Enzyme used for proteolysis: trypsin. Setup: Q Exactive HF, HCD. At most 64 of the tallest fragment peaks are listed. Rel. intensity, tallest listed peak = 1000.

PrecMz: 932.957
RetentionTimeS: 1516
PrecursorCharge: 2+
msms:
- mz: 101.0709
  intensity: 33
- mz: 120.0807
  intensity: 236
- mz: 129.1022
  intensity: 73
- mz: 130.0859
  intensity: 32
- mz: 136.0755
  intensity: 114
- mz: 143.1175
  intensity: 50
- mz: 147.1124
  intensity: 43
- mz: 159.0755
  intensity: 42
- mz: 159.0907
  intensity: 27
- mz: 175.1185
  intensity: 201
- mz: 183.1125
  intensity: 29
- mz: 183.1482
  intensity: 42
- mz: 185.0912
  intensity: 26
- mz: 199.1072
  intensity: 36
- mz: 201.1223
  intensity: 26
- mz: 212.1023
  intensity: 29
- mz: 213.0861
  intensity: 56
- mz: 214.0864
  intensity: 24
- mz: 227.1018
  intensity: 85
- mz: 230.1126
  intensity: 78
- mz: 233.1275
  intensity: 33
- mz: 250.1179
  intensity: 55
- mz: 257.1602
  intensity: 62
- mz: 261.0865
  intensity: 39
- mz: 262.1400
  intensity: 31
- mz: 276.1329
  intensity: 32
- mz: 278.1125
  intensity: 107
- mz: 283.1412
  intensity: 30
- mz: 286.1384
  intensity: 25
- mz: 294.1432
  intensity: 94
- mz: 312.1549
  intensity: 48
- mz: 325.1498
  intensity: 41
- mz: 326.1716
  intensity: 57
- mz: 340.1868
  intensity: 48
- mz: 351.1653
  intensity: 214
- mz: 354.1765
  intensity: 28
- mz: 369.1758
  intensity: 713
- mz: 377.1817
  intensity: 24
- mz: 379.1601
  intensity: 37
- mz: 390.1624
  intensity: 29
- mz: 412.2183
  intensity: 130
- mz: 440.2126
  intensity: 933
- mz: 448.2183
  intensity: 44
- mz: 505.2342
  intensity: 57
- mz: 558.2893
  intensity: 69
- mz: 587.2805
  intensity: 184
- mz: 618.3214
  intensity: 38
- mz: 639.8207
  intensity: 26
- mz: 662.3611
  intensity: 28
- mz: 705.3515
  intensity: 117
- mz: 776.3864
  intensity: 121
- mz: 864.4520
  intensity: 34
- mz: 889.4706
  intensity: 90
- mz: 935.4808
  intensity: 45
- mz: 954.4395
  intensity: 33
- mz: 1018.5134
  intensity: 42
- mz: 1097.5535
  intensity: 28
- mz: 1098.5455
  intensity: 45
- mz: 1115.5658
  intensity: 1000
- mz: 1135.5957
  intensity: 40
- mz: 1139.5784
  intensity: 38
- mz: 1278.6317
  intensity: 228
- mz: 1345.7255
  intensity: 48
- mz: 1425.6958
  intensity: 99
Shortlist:
1. [Gln->pyro-Glu]-QVTGAFYPELASLNTDR: 0.99
Modified residues: cyclisation to pyroglutamate on the N-terminus
Formula: C83H125N21O28
Share of listed intensity explained: 81%
Backbone bonds with an ion: 12 of 16
Neutral mass: 1863.899 Da
Order not shown by the fragments: Q1-T3, N14-D16
Fragment annotation:
ion	m/z
imm(Q)	101.07
imm(F)	120.08
imm(Y)	136.08
int. TG	159.08
y1	175.12
a2	183.11
int. PE-CO	199.11
int. VT	201.12
int. TGA-H2O	212.10
int. PE	227.10
int. TGA	230.11
int. GAF	276.13
b3-H2O	294.14
b3	312.15
int. PEL	340.19
b4-H2O	351.17
b4	369.18
int. TGAF	377.18
int. YPE	390.16
a5	412.22
b5	440.21
y4	505.23
y10²⁺	558.29
b6	587.28
y5	618.32
y11²⁺	639.82
y6	705.35
y7	776.39
y8	889.47
y9	1018.51
y10-H2O	1097.55
y10-NH3	1098.55
y10	1115.57
y11	1278.63
y12	1425.70